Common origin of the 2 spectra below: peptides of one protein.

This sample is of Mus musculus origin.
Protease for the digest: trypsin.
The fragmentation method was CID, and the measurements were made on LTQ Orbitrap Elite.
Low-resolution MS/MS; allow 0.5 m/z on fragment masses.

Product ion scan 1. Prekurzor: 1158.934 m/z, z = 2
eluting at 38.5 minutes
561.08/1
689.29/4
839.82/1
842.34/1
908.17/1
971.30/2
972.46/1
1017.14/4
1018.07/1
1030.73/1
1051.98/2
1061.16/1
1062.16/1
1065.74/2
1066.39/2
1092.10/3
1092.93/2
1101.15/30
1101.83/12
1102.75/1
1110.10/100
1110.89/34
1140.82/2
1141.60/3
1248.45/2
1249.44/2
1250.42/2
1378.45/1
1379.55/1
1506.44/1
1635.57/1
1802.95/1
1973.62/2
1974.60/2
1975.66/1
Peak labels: 689.29 y6; 1248.45 y11; 1066.39 y18²⁺; 1017.14 y18-H3PO4²⁺; 842.34 b8-H3PO4; 971.30 b9-H3PO4; 1973.62 b18-H3PO4; 1110.10 parent-H3PO4²⁺; 972.46 b9-H3PO4 M+1; 1974.60 b18-H3PO4 M+1
Proposed sequence: GEAEQS[+79.9663]EEEGEEEDKAEDAR, firm, 99%

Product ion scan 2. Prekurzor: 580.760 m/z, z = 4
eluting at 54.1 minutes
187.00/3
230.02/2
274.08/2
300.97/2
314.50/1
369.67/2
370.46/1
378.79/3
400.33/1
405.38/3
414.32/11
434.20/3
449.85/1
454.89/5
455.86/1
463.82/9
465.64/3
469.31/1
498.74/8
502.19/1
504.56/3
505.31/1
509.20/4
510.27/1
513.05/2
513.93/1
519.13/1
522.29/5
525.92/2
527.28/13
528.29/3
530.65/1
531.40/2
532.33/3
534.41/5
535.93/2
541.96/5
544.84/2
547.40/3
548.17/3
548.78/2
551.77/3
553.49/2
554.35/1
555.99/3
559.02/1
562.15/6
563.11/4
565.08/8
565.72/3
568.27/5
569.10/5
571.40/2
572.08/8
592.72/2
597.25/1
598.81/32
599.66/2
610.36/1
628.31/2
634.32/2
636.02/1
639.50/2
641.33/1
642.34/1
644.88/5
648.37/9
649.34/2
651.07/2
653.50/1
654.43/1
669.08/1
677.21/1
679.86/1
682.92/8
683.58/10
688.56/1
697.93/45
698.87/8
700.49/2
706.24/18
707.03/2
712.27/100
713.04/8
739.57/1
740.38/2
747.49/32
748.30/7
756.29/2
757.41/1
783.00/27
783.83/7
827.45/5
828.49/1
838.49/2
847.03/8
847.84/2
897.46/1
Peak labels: 648.37 y10²⁺; 697.93 y11²⁺; 747.49 y12²⁺; 783.00 y13²⁺; 847.03 y14²⁺; 598.81 y15³⁺; 712.27 y19³⁺; 187.00 b2; 527.28 b6; 827.45 b9; 414.32 b9²⁺; 463.82 b10²⁺; 706.24 y19-H2O³⁺; 528.29 b6 M+1; 828.49 b9 M+1
Proposed sequence: SVSPGVTQAVVEEHC[+57.0215]AS[+79.9663]PEEK, firm, 99%

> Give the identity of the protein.
Microtubule-associated protein 1B (Map1b, P14873).